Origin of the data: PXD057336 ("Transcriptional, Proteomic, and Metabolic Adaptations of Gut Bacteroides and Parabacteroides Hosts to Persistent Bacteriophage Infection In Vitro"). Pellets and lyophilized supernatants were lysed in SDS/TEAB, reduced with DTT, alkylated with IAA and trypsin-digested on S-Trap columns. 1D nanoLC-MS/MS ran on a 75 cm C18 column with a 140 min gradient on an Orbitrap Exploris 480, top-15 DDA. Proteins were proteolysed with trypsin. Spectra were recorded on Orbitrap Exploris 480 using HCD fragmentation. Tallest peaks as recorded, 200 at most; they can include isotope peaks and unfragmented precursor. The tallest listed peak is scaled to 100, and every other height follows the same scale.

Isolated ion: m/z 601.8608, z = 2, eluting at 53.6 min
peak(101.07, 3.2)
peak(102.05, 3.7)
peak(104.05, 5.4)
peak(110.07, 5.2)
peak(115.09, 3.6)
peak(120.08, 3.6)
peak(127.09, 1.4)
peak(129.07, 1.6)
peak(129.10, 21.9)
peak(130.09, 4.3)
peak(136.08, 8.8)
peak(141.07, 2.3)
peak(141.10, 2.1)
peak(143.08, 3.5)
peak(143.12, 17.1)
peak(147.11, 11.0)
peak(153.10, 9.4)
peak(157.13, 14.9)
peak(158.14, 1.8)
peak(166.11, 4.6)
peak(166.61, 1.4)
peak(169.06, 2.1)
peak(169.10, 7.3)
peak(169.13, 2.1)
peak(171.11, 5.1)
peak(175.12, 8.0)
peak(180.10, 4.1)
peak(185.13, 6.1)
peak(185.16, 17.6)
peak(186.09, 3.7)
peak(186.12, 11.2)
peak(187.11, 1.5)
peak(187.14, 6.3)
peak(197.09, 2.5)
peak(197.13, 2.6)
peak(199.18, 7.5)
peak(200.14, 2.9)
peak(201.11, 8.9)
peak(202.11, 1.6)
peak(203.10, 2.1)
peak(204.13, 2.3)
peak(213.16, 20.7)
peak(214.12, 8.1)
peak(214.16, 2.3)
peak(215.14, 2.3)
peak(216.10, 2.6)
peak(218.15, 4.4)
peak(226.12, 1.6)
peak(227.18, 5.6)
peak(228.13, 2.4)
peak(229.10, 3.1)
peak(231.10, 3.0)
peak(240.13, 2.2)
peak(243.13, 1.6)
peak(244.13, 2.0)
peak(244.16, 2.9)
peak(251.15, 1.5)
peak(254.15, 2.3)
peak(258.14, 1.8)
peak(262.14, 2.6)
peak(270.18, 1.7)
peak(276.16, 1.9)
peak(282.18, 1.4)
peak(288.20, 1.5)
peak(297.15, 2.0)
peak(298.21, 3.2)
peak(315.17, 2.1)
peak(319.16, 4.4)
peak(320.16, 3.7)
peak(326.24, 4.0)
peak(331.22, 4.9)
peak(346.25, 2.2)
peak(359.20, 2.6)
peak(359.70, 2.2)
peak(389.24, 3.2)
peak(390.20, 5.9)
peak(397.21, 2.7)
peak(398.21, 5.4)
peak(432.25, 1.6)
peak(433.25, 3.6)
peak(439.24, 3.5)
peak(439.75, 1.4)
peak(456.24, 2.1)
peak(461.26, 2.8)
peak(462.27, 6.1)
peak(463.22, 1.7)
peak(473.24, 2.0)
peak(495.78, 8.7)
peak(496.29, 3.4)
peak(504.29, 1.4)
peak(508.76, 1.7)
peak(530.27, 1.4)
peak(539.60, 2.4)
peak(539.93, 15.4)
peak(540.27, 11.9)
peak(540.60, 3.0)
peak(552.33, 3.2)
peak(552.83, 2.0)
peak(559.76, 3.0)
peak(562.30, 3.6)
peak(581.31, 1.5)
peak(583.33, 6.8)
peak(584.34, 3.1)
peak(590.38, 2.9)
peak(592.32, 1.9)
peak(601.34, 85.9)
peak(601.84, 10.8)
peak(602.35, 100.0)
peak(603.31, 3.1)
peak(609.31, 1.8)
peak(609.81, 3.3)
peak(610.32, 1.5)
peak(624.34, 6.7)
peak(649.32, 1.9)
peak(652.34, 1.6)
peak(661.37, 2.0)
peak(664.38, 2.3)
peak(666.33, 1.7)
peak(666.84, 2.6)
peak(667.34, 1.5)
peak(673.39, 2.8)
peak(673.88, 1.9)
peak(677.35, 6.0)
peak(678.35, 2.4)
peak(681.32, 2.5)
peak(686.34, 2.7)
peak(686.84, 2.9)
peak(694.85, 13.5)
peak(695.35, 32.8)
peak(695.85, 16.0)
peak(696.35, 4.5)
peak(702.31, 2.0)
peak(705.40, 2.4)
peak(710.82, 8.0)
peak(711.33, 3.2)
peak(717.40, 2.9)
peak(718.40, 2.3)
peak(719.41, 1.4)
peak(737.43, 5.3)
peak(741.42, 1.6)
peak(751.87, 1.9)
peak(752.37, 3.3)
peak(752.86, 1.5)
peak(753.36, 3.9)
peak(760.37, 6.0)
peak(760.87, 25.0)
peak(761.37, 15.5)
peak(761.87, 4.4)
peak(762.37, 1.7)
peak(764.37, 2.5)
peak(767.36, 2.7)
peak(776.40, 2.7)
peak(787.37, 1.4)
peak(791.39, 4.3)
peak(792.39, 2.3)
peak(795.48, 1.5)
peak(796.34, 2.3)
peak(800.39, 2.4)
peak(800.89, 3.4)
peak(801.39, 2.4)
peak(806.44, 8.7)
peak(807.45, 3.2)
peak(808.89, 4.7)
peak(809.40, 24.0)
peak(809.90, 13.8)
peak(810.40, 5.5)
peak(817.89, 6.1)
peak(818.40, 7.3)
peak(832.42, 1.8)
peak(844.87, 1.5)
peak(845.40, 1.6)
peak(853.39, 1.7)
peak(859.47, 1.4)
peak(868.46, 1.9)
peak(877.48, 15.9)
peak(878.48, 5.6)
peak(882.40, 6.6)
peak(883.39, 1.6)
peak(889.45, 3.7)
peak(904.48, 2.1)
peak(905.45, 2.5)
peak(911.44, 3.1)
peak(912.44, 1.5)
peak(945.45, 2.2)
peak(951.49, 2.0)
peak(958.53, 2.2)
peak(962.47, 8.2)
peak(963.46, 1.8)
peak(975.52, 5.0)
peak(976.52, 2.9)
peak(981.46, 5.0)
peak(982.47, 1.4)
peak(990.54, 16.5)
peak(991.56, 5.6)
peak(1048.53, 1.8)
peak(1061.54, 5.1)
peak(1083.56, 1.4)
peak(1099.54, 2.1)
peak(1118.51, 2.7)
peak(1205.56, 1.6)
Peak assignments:
147.11 → y1
218.15 → y2
462.27 → y4
806.44 → y7
877.48 → y8
439.24 → y8 2+
495.78 → y9 2+
552.33 → y10 2+
213.16 → b2
326.24 → b3
129.10 → y1-H2O
130.09 → y1-NH3
200.14 → y2-H2O
859.47 → y8-H2O
185.16 → a2
120.08 → Imm-F
439.75 → y8 2+ iso1
496.29 → y9 2+ iso1
552.83 → y10 2+ iso1
807.45 → y7 iso1
878.48 → y8 iso1
Suggested sequence: VLIATDKPFAK (confidence 99%)
Formula: C57H95N13O15
Share of listed intensity explained: 14%
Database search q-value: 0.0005
Residues whose order the peaks leave open: T5-K7, P8-F9
Likely also present: VNTEMM[Oxidation]NTMIYDKAK (3+), giving b2 214.12, b3 315.17, y3 346.25, y5 624.34, y7 868.46, y9 1083.56